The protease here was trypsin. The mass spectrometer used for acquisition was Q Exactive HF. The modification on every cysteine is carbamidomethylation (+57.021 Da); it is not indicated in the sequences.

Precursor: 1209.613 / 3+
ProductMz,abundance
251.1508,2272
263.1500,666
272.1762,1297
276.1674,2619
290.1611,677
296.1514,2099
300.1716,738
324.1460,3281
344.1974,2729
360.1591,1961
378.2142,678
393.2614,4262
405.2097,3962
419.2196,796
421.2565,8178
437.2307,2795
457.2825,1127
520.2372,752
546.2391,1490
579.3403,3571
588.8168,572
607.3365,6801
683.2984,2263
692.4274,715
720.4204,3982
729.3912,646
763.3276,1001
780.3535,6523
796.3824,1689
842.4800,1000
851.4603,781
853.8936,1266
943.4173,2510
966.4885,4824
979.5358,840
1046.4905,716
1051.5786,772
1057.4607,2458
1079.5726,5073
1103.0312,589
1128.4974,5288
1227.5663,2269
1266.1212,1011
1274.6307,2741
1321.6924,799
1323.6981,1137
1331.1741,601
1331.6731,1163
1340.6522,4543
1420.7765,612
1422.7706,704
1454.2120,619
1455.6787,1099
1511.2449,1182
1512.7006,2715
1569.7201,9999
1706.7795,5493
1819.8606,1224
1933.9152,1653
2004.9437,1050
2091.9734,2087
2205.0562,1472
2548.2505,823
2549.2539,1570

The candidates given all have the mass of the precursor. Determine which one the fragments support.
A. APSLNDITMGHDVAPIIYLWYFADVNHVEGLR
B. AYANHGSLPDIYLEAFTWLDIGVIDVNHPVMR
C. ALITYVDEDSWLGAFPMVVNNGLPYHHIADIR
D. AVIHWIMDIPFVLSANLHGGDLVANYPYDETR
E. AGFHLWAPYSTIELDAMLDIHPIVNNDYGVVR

D fits best. Number of matched b and y ions: 0 for A, 0 for B, 0 for C, 35 for D and 0 for E.

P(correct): 99%
Explained peaks: y14 (1569.7201); b4 (421.2565); b5 (607.3365); y6 (780.3535); y15 (1706.7795); y9 (1128.4974); b9 (1079.5726); b8 (966.4885); y11 (1340.6522); a4 (393.2614); b6 (720.4204); y3 (405.2097); a5 (579.3403); int(HW) (324.1460); int(IHW) (437.2307); y23++ (1274.6307); int(PFV) (344.1974); y13 (1512.7006); y2 (276.1674); y7 (943.4173); y8 (1057.4607); int(IH) (251.1508); y10 (1227.5663); y5 (683.2984); int(HW-CO) (296.1514); y19 (2091.9734); int(IMD) (360.1591); y17 (1933.9152); y23 isotope (2549.2539); int(WIMD) (546.2391); y20 (2205.0562); int(WI-CO) (272.1762); y15++ (853.8936); y16 (1819.8606); y24++ isotope (1331.6731); b11 (1323.6981); int(IPFV) (457.2825); y12 (1455.6787); y18 (2004.9437); y23-NH3++ (1266.1212); y6-NH3 (763.3276); y23 (2548.2505); b7 (851.4603); a9 (1051.5786); y4 (520.2372); int(WI) (300.1716); y19++ (1046.4905); a6 (692.4274); b12 (1422.7706); y26++ (1454.2120); y24++ (1331.1741); y20++ (1103.0312); b10++ (588.8168)